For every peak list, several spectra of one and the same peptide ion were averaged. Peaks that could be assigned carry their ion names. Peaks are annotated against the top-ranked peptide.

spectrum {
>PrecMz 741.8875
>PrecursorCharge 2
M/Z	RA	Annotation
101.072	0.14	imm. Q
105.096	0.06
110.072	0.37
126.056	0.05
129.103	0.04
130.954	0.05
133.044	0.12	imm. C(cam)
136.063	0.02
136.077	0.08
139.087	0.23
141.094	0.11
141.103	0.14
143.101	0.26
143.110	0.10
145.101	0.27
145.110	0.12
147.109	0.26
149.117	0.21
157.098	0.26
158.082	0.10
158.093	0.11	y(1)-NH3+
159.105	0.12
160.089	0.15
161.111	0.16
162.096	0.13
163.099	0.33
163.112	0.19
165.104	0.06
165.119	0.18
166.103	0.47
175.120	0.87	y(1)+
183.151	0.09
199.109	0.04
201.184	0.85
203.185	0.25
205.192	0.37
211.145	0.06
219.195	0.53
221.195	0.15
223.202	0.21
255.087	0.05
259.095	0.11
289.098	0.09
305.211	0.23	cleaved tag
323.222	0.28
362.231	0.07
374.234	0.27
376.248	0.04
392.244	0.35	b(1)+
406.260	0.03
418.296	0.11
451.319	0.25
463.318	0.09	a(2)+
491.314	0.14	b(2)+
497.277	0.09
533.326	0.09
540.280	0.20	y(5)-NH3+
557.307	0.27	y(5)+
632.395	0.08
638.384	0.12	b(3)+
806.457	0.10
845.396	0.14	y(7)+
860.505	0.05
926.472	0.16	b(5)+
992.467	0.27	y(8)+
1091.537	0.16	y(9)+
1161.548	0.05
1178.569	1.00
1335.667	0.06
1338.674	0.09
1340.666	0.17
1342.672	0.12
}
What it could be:
#1 [iTRAQ8plex]-SVFC[Carbamidomethyl]QPLGDR (secure)
PTMs: an iTRAQ 8-plex tag on the N-terminus and carbamidomethylation on C4 | Chemical formula: C57[13C]7H103N18[15N]O19S | Calculated monoisotopic mass: 1481.7604 Da | Explained intensity: 25% | Source protein: Inorganic triphosphatase (ygiF, P30871) | Residues: 355-364 | Protein's organism: Escherichia coli

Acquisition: The sample under study is from Escherichia coli. Precursor fragmentation: HCD.